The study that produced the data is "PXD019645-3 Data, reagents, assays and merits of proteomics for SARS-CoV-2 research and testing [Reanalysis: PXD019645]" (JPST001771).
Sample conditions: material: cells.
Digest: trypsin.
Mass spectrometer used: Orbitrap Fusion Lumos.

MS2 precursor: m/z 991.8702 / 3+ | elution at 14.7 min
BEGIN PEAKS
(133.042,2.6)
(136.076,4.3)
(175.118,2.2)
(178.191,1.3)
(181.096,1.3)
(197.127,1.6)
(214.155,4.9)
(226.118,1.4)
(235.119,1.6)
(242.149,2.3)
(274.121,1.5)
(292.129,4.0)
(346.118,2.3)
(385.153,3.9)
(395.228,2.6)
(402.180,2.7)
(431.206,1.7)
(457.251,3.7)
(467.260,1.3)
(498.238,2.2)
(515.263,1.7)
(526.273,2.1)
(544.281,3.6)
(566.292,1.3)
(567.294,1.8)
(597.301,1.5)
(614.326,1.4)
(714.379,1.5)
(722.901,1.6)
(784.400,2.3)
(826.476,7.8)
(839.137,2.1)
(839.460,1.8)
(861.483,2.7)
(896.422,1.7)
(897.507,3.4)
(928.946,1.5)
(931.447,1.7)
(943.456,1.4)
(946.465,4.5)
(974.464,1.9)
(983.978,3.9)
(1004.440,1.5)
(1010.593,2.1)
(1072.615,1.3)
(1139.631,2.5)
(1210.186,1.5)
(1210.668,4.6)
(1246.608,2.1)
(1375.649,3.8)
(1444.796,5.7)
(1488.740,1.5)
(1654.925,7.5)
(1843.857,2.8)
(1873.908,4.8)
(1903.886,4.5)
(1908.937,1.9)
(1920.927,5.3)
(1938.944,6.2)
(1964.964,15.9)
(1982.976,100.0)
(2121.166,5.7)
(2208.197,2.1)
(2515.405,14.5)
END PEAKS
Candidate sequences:
#1 GGIC(+57.02)APPLSPGALQPLPHAELAPSGLPSLR (90%)
Molecular formula: C133H217N37O38S
Calculated monoisotopic mass: 2972.5906 Da
Explained intensity: 25%
Bond coverage: 11 of 29
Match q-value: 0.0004
Order not fixed by the main ion series: G1-A5, P6-L8, P10-Q14, P15-L16, P17-H18, P23-L29
Assigned peaks: {"y1": 175.118, "y8": 826.476, "y9": 897.507, "y10": 1010.593, "y11": 1139.631, "y12": 1210.668, "y14": 1444.796, "y14 2+": 722.901, "y16": 1654.925, "y21": 2121.166, "y22": 2208.197, "y25": 2515.405, "y14-NH3 2+": 714.379, "int(PGA)": 226.118, "int(GAL)": 242.149, "int(PPLS)": 395.228, "int(GIC(+57.02)A)": 402.180, "int(PGALQ)": 467.260, "C(cam) immonium": 133.042}